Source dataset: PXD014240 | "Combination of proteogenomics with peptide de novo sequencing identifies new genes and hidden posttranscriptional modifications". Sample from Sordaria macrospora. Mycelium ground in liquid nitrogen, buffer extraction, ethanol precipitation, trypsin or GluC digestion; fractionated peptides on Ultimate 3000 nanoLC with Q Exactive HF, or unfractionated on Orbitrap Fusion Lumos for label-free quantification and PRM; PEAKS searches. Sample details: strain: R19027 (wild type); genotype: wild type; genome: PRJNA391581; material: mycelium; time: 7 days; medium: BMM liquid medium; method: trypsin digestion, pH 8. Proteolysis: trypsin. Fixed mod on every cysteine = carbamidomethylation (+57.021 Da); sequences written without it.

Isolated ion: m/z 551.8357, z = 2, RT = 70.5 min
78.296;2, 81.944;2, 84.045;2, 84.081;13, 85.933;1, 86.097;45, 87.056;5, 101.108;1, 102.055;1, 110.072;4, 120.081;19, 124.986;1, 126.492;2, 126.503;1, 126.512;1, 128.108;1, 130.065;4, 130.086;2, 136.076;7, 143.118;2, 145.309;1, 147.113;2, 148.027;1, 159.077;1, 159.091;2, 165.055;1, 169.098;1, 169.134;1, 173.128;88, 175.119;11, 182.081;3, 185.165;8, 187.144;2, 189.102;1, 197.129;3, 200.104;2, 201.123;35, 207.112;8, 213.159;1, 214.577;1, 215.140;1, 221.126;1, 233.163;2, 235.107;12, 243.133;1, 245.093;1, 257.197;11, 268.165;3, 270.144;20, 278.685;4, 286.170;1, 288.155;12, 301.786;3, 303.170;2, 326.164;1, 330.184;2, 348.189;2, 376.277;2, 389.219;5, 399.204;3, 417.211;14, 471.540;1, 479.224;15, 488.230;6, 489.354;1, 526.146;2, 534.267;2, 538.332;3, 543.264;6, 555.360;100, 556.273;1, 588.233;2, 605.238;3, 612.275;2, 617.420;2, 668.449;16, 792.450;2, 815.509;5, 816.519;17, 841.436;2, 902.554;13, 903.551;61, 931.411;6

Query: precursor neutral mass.
The value is 1101.657 Da, the product of (m/z − 1.00728) and 2.

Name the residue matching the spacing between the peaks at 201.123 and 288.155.
A difference of 87.032 is observed; it matches serine (S), residue mass 87.032.

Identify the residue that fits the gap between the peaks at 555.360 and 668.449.
A residue mass of 113.084, that of leucine or isoleucine (L/I), matches the observed gap of 113.089.

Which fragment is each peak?
y1 = 175.119, y5 = 555.360, y6 = 668.449, y7 = 815.509, y8 = 902.554, b2 = 201.123, b3 = 288.155, y5-NH3 = 538.332, b3-H2O = 270.144, b4-H2O = 417.211, a2 = 173.128, internal PA = 169.098, internal VI-CO = 185.165, internal SF-CO = 207.112, internal VI = 213.159, internal SF = 235.107, internal PAV = 268.165, internal LSF-H2O = 330.184, internal LSF = 348.189, imm(L/I) = 86.097, imm(F) = 120.081

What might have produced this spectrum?
SLSFIPAVIR, high, 98%

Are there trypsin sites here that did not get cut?
Zero.

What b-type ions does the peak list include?
b2 and b3.